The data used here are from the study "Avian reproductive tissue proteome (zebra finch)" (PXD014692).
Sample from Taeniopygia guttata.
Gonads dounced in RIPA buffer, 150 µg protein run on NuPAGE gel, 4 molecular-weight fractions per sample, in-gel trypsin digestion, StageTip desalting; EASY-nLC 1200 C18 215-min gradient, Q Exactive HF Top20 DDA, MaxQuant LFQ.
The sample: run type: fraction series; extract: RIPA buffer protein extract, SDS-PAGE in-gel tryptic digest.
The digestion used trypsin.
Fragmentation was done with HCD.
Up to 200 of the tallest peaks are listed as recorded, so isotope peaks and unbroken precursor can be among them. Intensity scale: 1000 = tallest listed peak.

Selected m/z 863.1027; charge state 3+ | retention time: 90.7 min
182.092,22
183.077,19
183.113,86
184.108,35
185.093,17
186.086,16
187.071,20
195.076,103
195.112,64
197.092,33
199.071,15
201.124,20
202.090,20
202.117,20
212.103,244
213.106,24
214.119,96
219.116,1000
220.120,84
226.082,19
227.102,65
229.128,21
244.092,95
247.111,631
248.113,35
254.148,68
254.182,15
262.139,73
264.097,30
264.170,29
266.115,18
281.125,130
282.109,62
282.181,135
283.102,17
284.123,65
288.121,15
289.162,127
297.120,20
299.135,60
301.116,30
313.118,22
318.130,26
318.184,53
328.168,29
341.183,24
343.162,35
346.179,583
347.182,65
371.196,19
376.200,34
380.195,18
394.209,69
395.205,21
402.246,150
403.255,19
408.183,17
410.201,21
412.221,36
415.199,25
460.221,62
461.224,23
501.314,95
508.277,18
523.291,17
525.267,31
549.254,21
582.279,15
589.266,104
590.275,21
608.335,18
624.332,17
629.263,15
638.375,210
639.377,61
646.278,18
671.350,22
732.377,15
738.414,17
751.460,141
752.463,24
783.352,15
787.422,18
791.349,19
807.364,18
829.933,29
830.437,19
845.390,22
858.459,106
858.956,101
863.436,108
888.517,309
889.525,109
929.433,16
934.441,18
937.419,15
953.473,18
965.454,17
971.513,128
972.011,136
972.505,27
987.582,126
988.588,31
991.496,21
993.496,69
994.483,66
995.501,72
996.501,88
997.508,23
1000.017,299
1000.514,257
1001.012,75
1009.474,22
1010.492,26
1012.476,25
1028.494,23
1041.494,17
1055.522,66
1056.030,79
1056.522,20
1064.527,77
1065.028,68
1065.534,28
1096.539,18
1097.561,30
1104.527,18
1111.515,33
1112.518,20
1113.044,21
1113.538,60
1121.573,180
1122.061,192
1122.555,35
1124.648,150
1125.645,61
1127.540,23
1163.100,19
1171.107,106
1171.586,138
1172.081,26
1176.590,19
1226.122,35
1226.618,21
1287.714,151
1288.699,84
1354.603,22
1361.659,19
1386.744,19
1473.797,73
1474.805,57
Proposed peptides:
1) M[+15.9949]VVNEGPEGGQSVYHVHLHVLGGR: firm
Molecular formula: C112H175N35O34S
Calculated monoisotopic mass: 2586.2761 Da
Mass error: +3.9 ppm
Intensity explained: 69%
Neutral mass: 2586.286 Da
Residues whose order the peaks leave open: M1-V2, P7-E8, G10-Q11, S12-V13, G22-R24
Matched peaks: 219.116 is a2, 247.111 is b2, 346.179 is b3, 888.517 is y8, 1000.017 is y19++, 1000.514 is y19++ M+1, 638.375 is y6, 1121.573 is y21++, 1287.714 is y11, 1124.648 is y10, 402.246 is y4, 751.460 is y7, 972.011 is y18++ M+1, 282.181 is b3-CH4SO, 971.513 is y18++, 289.162 is y3, 987.582 is y9, 889.525 is y8 M+1, 1171.107 is y22++, 858.459 is y16++, 589.266 is b5, 858.956 is y16++ M+1, 214.119 is internal VN, 501.314 is y5, 244.092 is internal NE, 183.113 is b2-CH4SO, 220.120 is a2 M+1, 1056.030 is y20-H2O++ M+1, 1064.527 is y20++, 1001.012 is y19++ M+2, 1473.797 is y13, 1065.028 is y20++ M+1, 1055.522 is y20-H2O++, 227.102 is internal PE, 347.182 is b3 M+1, 284.123 is internal EGP, 460.221 is b4, 639.377 is y6 M+1, 1125.645 is y10 M+1, 1474.805 is y13 M+1, 318.184 is a3, 343.162 is internal VNE, 248.113 is b2 M+1, 988.588 is y9 M+1, 525.267 is b5-CH4SO, 301.116 is internal NEG, 328.168 is b3-H2O, 829.933 is y15++, 1065.534 is y20++ M+2, 972.505 is y18++ M+2, 752.463 is y7 M+1, 461.224 is b4 M+1, 991.496 is y19-NH3++, 1113.044 is y21-NH3++, 590.275 is b5 M+1, 1056.522 is y20-H2O++ M+2, 187.071 is internal EG, 226.082 is internal NE-H2O, 830.437 is y15++ M+1, 646.278 is b6, 266.115 is internal EGP-H2O, 283.102 is internal NEG-H2O, 186.086 is internal GQ, 629.263 is b6-NH3